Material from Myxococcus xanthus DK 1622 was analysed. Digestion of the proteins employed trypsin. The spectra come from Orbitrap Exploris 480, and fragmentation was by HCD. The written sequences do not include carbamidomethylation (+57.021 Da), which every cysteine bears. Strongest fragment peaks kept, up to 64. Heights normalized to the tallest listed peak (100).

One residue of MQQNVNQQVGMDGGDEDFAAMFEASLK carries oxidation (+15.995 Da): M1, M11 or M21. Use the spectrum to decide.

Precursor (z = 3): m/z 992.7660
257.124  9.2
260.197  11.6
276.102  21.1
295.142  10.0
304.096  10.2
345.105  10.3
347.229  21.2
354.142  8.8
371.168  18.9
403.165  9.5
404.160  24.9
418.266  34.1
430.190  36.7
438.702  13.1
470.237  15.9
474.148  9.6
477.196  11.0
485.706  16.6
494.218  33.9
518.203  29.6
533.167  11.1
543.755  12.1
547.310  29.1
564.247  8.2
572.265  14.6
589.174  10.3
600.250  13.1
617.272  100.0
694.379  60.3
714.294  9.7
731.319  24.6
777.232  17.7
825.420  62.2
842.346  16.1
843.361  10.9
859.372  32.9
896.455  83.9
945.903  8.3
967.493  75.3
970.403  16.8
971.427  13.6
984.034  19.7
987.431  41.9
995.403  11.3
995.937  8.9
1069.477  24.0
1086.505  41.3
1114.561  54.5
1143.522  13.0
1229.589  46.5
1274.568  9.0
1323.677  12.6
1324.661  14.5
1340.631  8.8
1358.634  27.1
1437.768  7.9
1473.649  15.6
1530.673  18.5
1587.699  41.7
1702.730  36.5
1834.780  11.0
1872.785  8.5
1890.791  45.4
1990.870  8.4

M1 fits b(5) at 617.272, b(8) at 987.431 and y(18) at 1890.791; the alternative, M11, fails to. Localization to M1 is in line with b(5) at 617.272, y(8) at 896.455 and y(9) at 967.493; localization to M21 is not. M[Oxidation]QQNVNQQVGMDGGDEDFAAMFEASLK, modified at M1.

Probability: 99%
Interpreted peaks: b(5) 617.272, y(8) 896.455, y(9) 967.493, y(7) 825.420, y(6) 694.379, y(10) 1114.561, y(11) 1229.589, y(18) 1890.791, b(8) 987.431, y(15) 1587.699, b(9) 1086.505, y(16) 1702.730, y(4) 418.266, b(7) 859.372, b(4) 518.203, y(5) 547.310, y(12) 1358.634, b(3) 404.160, b(6) 731.319, b(9)-NH3 1069.477, y(3) 347.229, b(2) 276.102, internal-QQN 371.168, y(14) 1530.673, b(8)-NH3 970.403, b(7)-NH3 842.346, internal-QQNV 470.237, y(13) 1473.649, precursor-CH4SO(3+) 971.427, b(5)-NH3 600.250, b(10) 1143.522, y(2) 260.197, y(16)-NH3(2+) 843.361, internal-DGGD 345.105, internal-GMD 304.096, b(6)-NH3 714.294, internal-VGMD 403.165, internal-QQ 257.124, b(11) 1274.568, y(12)-H2O 1340.631, y(18)-H2O 1872.785, y(18)(2+) 945.903